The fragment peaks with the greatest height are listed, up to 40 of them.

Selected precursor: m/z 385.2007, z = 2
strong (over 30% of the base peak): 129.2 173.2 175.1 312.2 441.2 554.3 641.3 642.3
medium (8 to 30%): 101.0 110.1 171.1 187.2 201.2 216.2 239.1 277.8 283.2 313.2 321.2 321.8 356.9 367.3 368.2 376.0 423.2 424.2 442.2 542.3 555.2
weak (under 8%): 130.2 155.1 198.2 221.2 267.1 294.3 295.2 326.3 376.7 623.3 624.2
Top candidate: GASIEHR 99%
Mods: none; Formula: C31H52N12O11; Calculated mass: 768.3879 Da; Intensity explained: 71%; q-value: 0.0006
Interpreted peaks: 441.2 = y3; 312.2 = y2; 641.3 = y5; 175.1 = y1; 129.2 = b2; 554.3 = y4; 642.3 = y5+i; 321.2 = y5^2; 101.0 = a2; 442.2 = y3+i; 216.2 = b3; 277.8 = y4^2; 110.1 = immonium H; 423.2 = y3-H2O; 356.9 = y6^2; 624.2 = y5-NH3; 623.3 = y5-H2O; 295.2 = y2-NH3; 198.2 = b3-H2O; 294.3 = y2-H2O

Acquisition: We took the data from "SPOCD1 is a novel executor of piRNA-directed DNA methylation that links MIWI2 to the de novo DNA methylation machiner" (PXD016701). The specimen is from Mus musculus. Sample conditions: material: foetal testis; time: embryonic day 16.5; genotype: wild type; treatment: benzonase; extract: anti-HA immunoprecipitation. Digestion was done with trypsin. MS2 spectra: HCD, acquired on Orbitrap Fusion Lumos. MS2 resolution: low (0.5 m/z tolerance).